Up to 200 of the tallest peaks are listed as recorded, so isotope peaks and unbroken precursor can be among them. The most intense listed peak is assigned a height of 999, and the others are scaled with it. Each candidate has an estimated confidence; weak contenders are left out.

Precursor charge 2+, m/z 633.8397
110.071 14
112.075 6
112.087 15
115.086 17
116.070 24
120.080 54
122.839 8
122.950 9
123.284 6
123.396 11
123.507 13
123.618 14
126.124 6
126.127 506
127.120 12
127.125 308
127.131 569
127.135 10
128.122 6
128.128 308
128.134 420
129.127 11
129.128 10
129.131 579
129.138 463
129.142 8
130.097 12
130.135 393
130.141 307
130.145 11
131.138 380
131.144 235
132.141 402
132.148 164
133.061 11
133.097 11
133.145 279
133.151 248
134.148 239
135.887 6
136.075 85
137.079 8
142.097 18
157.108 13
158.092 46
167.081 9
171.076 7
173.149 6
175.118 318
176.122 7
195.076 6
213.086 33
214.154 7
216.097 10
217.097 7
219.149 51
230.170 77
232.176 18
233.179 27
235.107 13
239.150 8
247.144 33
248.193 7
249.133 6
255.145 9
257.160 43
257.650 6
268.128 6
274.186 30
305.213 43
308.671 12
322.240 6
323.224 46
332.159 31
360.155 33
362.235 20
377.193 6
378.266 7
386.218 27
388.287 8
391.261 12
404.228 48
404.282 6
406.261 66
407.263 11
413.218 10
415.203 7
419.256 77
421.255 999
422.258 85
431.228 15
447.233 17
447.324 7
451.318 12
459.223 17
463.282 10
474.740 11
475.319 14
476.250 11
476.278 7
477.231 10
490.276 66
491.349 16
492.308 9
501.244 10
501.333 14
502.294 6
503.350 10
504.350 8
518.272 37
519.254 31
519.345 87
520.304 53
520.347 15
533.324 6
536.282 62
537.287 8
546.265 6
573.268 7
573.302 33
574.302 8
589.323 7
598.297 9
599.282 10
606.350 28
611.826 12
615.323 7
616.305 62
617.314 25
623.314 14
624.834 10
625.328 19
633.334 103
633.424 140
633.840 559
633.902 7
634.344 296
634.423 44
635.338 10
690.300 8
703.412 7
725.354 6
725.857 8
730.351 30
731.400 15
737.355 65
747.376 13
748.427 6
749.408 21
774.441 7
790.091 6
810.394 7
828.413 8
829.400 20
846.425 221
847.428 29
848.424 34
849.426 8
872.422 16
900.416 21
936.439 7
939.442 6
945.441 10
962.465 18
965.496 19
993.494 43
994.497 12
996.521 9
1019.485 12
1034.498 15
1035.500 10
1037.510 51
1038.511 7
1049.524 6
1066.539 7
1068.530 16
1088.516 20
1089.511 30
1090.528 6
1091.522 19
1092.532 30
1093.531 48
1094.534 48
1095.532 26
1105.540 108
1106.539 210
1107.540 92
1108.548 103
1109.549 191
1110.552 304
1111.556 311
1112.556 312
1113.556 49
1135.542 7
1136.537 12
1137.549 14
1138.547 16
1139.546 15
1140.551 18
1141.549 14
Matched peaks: 175.118 y1; 274.186 y2; 421.255 y3; 536.282 y4; 747.376 y6; 848.424 y7; 419.256 b1; 520.304 b2; 731.400 b4; 846.425 b5; 993.494 b6; 157.108 y1-H2O; 158.092 y1-NH3; 257.160 y2-NH3; 404.228 y3-NH3; 518.272 y4-H2O; 519.254 y4-NH3; 616.305 y5-NH3; 730.351 y6-NH3; 502.294 b2-H2O; 828.413 b5-H2O; 829.400 b5-NH3; 391.261 a1; 492.308 a2; 606.350 a3; 965.496 a6; 624.834 prec-H2O^2; 625.328 prec-NH3^2; 633.840 prec^2; 213.086 int. PN(+0.98); 216.097 int. TN; 219.149 int. FV-CO; 247.144 int. FV; 360.155 int. PN(+0.98)F; 459.223 int. PN(+0.98)FV; 112.087 immonium R-NH3; 120.080 immonium F; 305.213 whole tag; 126.124 reporter ion; 126.127 reporter ion; 127.120 reporter ion; 127.125 reporter ion; 127.131 reporter ion; 127.135 reporter ion; 128.122 reporter ion; 128.128 reporter ion; 128.134 reporter ion; 129.127 reporter ion; 129.128 reporter ion; 129.131 reporter ion; 129.138 reporter ion; 129.142 reporter ion; 130.135 reporter ion; 130.141 reporter ion; 130.145 reporter ion; 131.138 reporter ion; 131.144 reporter ion; 132.141 reporter ion; 132.148 reporter ion; 133.145 reporter ion; 133.151 reporter ion; 134.148 reporter ion; 176.122 y1 M+1; 422.258 y3 M+1; 537.287 y4 M+1; 617.314 y5-NH3 M+1; 634.344 prec^2 M+1; 847.428 b5 M+1; 849.426 y7 M+1; 994.497 b6 M+1
Assignment: (+304.21)-NTNPN(+0.98)FVR 99%
Molecular formula: C49[13C]7H88N14[15N]2O17
Calculated monoisotopic mass: 1265.6689 Da
Precursor mass error: -3.2 ppm
Intensity explained: 71%
Order not fixed by the main ion series: N3-P4

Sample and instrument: Sample from Homo sapiens. enzyme=trypsin. Fragmentation was carried out by HCD, with Orbitrap Exploris 480 as the instrument.